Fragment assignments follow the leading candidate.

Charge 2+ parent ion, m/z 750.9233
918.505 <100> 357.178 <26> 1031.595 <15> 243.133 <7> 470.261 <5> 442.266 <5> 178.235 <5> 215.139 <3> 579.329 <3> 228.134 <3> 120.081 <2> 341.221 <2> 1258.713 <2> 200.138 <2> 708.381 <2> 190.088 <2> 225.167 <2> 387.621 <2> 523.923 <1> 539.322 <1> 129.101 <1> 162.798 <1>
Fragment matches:
  579.329 y4
  708.381 y5
  918.505 y7
  1031.595 y8
  1258.713 y10
  243.133 b2
  357.178 b3
  470.261 b4
  215.139 a2
  442.266 a4
  200.138 int NL-CO
  228.134 int NL
  341.221 int NLL
Matches:
#1 LENLLPLELQYR (confidence 99%)
Backbone bonds with an ion: 6 of 11 | Observed mass: 1499.832 Da | Order not shown by the fragments: L1-E2, P6-L7, L9-R12

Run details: Species in the dataset: Spodoptera frugiperda and Trichoplusia ni. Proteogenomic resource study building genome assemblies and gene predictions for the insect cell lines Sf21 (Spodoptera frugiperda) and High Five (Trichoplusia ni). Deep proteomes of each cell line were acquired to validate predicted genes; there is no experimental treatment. Sample conditions: strain: High Five; material: cells; extract: tryptic peptides, high pH reversed-phase prefractionated; method: MaxQuant Andromeda peak list, HCD FTMS. The proteins had been digested by trypsin. Fragment peaks have been charge-reduced to 1+ wherever their charge could be determined.